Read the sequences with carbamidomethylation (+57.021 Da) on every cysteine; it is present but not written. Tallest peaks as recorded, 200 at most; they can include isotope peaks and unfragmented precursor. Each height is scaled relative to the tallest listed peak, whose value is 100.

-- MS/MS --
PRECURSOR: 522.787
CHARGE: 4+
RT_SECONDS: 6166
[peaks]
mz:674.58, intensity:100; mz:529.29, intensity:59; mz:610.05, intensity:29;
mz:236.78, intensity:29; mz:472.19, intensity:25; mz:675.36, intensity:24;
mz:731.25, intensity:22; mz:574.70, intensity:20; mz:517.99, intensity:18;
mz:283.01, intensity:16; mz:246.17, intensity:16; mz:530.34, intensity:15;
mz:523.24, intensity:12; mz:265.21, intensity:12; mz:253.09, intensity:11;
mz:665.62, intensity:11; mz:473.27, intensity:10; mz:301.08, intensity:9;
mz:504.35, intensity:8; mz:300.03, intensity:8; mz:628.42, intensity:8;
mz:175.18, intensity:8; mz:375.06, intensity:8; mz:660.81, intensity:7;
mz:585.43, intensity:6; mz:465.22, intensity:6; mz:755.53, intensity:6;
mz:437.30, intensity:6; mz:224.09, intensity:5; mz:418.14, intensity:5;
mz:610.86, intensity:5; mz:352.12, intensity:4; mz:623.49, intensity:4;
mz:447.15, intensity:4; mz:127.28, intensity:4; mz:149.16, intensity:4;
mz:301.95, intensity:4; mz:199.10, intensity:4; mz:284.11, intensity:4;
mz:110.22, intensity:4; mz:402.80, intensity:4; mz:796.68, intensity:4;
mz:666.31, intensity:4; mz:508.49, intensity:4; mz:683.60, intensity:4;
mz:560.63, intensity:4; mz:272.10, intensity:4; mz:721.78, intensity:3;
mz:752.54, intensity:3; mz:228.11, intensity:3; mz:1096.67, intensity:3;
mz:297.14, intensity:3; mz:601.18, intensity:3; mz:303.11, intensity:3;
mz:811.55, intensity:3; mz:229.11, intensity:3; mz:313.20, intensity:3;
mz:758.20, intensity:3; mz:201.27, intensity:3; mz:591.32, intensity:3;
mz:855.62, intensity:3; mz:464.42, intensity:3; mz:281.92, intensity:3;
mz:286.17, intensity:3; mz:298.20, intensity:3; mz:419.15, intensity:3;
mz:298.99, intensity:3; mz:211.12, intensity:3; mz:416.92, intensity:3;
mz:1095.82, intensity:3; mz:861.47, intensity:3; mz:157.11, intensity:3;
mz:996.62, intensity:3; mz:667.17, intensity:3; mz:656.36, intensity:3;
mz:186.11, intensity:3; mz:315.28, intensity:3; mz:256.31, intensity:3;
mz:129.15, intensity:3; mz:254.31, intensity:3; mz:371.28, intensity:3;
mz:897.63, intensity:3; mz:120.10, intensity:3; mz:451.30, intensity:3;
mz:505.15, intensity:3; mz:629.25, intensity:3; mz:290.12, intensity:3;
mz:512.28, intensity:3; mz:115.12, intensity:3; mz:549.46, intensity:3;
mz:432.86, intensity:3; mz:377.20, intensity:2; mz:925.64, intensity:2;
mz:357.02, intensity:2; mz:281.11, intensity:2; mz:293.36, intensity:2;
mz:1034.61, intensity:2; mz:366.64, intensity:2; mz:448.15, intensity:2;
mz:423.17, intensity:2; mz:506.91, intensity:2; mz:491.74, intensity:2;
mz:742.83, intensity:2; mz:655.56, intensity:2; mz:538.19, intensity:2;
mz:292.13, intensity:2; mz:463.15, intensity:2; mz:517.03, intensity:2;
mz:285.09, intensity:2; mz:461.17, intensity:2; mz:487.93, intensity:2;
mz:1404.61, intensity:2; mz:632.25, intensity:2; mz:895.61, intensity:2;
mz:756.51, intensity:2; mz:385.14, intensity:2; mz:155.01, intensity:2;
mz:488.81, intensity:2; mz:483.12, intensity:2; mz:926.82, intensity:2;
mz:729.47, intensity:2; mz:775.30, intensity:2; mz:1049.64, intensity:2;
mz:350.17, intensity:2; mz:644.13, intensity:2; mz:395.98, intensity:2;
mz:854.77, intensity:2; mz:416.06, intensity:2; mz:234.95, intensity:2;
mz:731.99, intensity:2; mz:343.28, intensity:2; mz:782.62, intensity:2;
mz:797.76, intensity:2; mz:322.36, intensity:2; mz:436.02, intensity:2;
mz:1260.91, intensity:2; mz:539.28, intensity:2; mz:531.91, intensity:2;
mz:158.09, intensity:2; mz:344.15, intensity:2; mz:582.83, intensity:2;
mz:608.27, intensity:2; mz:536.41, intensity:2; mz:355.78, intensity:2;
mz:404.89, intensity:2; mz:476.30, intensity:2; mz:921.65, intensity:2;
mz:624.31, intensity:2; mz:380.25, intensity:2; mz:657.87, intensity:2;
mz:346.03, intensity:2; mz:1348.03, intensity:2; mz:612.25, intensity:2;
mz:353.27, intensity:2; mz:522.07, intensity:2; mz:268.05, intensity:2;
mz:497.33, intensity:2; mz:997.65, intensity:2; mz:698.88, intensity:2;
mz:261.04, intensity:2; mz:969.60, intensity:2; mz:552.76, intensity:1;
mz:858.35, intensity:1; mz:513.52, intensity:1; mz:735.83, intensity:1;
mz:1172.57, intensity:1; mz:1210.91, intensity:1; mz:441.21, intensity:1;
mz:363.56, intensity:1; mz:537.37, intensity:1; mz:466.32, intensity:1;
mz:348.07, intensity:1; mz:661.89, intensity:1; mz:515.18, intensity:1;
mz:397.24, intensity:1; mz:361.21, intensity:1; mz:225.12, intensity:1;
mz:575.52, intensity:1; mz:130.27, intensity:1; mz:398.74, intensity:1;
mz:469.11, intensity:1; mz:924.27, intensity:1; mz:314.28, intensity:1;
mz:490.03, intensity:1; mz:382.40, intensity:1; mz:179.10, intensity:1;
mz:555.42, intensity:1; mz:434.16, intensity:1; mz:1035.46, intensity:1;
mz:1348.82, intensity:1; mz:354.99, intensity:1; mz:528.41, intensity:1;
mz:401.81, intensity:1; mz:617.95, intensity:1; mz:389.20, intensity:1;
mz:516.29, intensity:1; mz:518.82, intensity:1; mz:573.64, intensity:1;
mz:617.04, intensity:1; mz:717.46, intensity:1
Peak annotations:
175.18  y1 +R
246.17  y2 +A
472.19  y4 +PE
236.78  y4++
529.29  y5 +G
265.21  y5++
628.42  y6 +V
253.09  b2 +HD
352.12  b3 +V
465.22  b4 +I
1034.61  b9
517.99  b9++
574.70  b10++ +L
610.05  b11++ +A
674.58  b12++ +E
731.25  b13++ +I
157.11  y1-H2O
665.62  b12-H2O++
120.10  immonium F
466.32  b4 isotope
473.27  y4 isotope
530.34  y5 isotope
629.25  y6 isotope
1035.46  b9 isotope
Candidates, best first:
1) HDVIAFLTHLAEIVGPEAR: 99%
Modified residues: none
Theoretical neutral mass: 2087.1164 Da
Share of listed intensity explained: 46%
Neutral mass: 2087.119 Da
Order taken from the database: H1-D2, A5-H9, P16-E17

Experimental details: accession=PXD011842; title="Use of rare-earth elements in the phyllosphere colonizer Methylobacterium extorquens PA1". Sample source (organism): Methylorubrum extorquens PA1. Sample conditions: strain: PA1; material: bacterial cells. Digestion protease: trypsin. Run on Orbitrap Fusion, fragmented with HCD. Fragment masses are of low resolution, good to about 0.5 m/z.